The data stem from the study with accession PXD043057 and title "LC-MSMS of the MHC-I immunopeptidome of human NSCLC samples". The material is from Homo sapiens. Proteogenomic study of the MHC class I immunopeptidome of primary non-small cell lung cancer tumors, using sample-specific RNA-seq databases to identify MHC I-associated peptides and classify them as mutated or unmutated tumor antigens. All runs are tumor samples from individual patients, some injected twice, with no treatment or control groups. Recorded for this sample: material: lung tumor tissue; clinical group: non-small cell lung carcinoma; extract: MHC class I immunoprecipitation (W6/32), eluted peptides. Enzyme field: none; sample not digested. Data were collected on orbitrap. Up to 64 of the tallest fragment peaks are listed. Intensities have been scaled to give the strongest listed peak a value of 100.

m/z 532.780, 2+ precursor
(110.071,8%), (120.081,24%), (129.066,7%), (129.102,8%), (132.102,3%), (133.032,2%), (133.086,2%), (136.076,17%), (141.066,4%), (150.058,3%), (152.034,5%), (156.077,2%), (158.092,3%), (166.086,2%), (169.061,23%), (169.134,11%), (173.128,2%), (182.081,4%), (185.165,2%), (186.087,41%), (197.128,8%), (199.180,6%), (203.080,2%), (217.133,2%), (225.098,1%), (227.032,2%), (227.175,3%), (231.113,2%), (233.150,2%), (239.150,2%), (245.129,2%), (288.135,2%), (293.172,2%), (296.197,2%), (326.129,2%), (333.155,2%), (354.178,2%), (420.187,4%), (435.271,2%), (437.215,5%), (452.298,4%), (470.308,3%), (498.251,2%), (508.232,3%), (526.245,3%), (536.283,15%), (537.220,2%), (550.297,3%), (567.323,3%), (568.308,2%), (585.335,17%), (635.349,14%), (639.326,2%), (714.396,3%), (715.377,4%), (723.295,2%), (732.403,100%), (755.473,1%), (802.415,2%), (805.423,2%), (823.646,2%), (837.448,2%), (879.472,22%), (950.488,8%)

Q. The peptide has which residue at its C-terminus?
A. Phenylalanine (F).

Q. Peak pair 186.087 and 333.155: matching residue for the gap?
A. The spacing of 147.068 matches phenylalanine (F), whose residue mass is 147.068.

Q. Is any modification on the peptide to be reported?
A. Modifications to report: none.

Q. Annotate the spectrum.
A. y6 732.403, b2 186.087, immonium F 120.081, b2-NH3 169.061, y7 879.472, y4 536.283, y5 635.349, PV-CO internal 169.134, PV internal 197.128, y3 437.215, y3-NH3 420.187, PVVR internal 452.298, y6-NH3 715.377, y6-H2O 714.396, a2 158.092, PVVRD internal 567.323, FP internal 245.129, b3 333.155, y1 166.086, FP-CO internal 217.133, PVV internal 296.197

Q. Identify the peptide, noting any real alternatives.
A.
1. GQFPVVRDF (confident, 99%)